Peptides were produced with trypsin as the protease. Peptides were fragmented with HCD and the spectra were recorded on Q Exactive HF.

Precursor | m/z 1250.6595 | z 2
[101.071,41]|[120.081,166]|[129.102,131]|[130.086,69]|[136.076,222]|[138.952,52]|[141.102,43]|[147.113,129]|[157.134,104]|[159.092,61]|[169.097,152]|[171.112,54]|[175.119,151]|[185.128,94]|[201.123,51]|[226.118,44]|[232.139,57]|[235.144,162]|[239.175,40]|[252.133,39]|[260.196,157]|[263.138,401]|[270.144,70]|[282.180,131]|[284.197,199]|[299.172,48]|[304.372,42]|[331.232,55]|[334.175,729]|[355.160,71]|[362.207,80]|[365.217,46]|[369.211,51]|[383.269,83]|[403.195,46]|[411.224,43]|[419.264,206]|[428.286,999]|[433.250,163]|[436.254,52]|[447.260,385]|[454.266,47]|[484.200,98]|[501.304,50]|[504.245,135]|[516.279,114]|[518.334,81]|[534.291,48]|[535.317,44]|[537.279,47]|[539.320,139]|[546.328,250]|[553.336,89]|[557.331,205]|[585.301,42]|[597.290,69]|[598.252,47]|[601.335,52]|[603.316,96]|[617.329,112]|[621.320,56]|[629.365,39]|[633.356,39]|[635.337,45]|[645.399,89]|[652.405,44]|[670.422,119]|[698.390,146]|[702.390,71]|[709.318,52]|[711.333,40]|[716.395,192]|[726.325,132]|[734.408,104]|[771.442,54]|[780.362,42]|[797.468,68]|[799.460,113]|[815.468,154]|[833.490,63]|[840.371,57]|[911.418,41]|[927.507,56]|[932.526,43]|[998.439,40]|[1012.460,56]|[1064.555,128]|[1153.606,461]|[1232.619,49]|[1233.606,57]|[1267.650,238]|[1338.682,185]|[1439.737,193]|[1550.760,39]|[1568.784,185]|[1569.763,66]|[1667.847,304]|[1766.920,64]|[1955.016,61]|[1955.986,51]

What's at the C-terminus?
That is lysine (K).

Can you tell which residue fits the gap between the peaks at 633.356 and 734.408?
The gap equals 101.052 and corresponds to threonine (T), which has a residue mass of 101.048.

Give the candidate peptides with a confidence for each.
YVAIVSTVVETANPEQEIEPAIK (confidence 0.99)

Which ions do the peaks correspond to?
y4 428.286, b3 334.175, y10 1153.606, b2 263.138, b4 447.260, y15 1667.847, b5 546.328, y11 1267.650, Imm-Y 136.076, a4 419.264, y5 557.331, int(VAI) 284.197, y13 1439.737, b7-H2O 716.395, y14 1568.784, y12 1338.682, a2 235.144, y2 260.196, b8-H2O 815.468, int(PA) 169.097, y5-H2O 539.320, int(PEQEIE) 726.325, y1-H2O 129.102, int(PAI) 282.180, y1 147.113, y6 670.422, y7 799.460, b7 734.408, int(AI-CO) 157.134, int(PEQE) 484.200, int(AI) 185.128, a5 518.334, int(PEQ) 355.160, y1-NH3 130.086, int(PEQEI) 597.290, y16 1766.920, y18 1955.016, y8 927.507, y3 331.232, int(VA) 171.112, int(TV) 201.123, y6-H2O 652.405, int(PA-CO) 141.102, int(IEPA) 411.224, Imm-Q 101.071, b6 633.356, y14-H2O 1550.760